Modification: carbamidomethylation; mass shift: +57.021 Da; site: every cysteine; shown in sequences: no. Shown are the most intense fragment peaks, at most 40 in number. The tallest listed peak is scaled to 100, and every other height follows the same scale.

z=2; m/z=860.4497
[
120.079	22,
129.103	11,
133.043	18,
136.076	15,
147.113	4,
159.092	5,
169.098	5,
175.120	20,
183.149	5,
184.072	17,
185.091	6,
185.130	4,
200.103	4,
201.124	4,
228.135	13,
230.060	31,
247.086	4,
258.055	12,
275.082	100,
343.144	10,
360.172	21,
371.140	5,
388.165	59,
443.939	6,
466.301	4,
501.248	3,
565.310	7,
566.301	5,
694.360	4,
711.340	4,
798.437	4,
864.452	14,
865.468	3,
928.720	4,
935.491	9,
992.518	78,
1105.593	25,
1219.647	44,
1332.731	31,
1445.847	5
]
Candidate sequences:
1. CNIINLGAGLETAAFR (prob. 99%)
Modified residues: only the fixed ones
Chemical formula: C74H122N22O23S
Monoisotopic mass: 1718.8774 Da
Precursor mass error: +4.3 ppm
Cleavages seen: 10 of 15
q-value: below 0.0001
Source protein: Conjugal transfer protein (HMPREF9195_01174, A0AA87NQM9)
Measured neutral mass: 1718.885 Da
Order not shown by the fragments: C1-N2, G9-L10, T12-F15
Fragment annotation: b2 at 275.082; y10 at 992.518; b3 at 388.165; y12 at 1219.647; y13 at 1332.731; y11 at 1105.593; Imm-F at 120.079; a3 at 360.172; y1 at 175.120; a1 at 133.043; y8 at 864.452; internal-NI at 228.135; b2-NH3 at 258.055; y9 at 935.491; y5 at 565.310; b3-NH3 at 371.140; a2 at 247.086; y6 at 694.360; b6-NH3 at 711.340; b4 at 501.248

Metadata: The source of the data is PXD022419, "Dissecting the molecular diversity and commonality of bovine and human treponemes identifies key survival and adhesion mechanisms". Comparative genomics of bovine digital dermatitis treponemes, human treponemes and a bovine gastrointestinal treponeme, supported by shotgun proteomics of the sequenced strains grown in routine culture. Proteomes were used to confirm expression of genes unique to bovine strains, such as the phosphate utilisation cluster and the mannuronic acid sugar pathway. Recorded for this sample: material: cell pellet. The proteins were cleaved with trypsin. Measured on Q Exactive.